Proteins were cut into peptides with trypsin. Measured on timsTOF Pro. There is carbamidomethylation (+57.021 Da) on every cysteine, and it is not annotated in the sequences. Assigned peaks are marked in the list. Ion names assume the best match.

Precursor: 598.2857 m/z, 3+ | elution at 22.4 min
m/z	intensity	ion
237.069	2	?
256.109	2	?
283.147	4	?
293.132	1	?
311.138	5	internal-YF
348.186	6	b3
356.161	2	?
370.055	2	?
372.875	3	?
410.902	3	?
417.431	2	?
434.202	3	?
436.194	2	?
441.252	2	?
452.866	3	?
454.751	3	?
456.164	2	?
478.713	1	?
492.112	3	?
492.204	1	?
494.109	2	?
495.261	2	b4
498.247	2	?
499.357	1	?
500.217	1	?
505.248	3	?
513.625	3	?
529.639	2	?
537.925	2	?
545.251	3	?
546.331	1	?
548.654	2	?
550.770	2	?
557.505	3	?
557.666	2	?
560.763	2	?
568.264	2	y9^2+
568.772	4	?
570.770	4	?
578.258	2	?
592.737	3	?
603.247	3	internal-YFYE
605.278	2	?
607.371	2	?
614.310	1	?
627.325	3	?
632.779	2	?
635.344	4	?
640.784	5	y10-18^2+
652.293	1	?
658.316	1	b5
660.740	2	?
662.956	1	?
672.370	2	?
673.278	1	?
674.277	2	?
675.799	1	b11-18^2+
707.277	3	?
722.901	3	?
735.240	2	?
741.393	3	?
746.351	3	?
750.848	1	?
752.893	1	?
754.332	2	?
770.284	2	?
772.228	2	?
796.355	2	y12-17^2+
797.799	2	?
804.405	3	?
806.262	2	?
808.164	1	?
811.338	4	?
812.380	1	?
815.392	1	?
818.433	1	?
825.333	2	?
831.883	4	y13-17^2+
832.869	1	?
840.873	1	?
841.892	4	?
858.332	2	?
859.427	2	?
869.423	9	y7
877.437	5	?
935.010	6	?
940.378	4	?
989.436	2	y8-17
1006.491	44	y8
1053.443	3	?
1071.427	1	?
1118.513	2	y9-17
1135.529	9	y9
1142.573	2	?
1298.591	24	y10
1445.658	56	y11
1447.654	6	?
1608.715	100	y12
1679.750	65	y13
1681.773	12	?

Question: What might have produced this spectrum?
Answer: IAYFYEHENSNIHR
Reliability: 99%
Runners-up: none

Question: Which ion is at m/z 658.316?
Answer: The annotation at m/z 658.316 is b5, which stands for the first 5 residues (IAYFY), charge 1+.

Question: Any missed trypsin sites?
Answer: No missed cleavages.